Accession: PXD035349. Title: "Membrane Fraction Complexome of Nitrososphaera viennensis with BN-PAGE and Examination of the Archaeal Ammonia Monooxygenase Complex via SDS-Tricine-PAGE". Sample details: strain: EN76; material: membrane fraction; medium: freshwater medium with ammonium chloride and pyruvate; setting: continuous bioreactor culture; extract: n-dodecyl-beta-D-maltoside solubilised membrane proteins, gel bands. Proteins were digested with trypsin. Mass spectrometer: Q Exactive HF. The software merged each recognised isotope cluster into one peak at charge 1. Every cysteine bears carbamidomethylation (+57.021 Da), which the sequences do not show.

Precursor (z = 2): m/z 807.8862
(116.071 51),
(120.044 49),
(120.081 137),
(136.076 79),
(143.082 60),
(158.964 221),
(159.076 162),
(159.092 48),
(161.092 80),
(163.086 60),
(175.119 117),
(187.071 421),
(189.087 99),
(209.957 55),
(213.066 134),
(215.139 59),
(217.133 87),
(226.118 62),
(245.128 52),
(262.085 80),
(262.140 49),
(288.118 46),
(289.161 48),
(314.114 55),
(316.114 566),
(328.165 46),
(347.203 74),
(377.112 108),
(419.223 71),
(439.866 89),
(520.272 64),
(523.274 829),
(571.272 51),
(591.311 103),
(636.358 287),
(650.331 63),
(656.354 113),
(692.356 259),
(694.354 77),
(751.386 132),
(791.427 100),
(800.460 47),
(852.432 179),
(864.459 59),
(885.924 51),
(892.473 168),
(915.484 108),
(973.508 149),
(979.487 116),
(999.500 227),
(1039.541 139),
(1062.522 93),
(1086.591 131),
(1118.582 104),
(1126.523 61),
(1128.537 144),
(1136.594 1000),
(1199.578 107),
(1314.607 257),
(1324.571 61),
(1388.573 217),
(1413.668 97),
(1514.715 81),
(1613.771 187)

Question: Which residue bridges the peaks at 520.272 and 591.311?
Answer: Taking the difference yields 71.039, in agreement with alanine (A), residue mass 71.037.

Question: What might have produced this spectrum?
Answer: DAEYPFTVTATSGQK [firm]

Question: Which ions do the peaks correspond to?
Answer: 419.223 y4, 520.272 y5, 591.311 y6, 692.356 y7, 791.427 y8, 892.473 y9, 1039.541 y10, 1136.594 y11, 650.331 y12^2, 187.071 b2, 316.114 b3, 1118.582 y11-18, 159.076 a2, 288.118 a3, 120.081 immonium F, 136.076 immonium Y

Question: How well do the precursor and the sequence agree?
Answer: Error +0.3 ppm vs. calculated m/z 807.8859.

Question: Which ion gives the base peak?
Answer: Peak m/z 1136.594 -> y11: the last 11 residues (PFTVTATSGQK), charge 1+.